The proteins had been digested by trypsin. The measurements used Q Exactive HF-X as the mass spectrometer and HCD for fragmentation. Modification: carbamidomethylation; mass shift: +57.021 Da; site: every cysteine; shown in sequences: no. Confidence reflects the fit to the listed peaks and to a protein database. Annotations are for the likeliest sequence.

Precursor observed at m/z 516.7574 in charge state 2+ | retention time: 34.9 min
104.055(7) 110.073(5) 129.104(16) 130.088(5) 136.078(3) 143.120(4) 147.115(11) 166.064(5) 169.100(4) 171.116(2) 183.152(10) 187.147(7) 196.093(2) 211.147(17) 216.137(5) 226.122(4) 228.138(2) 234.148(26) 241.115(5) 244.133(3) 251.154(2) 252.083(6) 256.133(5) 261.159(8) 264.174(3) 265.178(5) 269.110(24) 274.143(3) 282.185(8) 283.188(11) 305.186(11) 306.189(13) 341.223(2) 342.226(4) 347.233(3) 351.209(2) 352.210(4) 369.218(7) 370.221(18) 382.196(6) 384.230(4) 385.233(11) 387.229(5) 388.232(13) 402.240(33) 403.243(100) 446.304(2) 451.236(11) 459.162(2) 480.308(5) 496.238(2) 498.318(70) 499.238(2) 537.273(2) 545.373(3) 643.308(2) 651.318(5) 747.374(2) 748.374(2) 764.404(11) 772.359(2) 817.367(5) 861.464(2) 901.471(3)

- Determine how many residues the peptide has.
  Number of residues: 8.

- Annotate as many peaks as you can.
  269.11 (b2); 129.10 (y1-18); 147.12 (y1); 764.40 (y6); 451.24 (y7^2); 261.16 (y2); 104.06 (immonium M); 382.20 (b3); 110.07 (immonium H); 130.09 (y1-17); 651.32 (y5); 241.12 (a2); 901.47 (y7); 244.13 (y2-17); 537.27 (y4); 643.31 (b5); 747.37 (y6-17); 772.36 (b6); 496.24 (b4)

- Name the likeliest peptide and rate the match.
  {"MHLNFENK": "99%"}

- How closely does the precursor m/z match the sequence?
  Computed m/z 516.7502, giving +13.9 ppm error.

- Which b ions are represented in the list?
  b2, b3, b4, b5 and b6.

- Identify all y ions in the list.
  y1, y2, y4, y5, y6 and y7.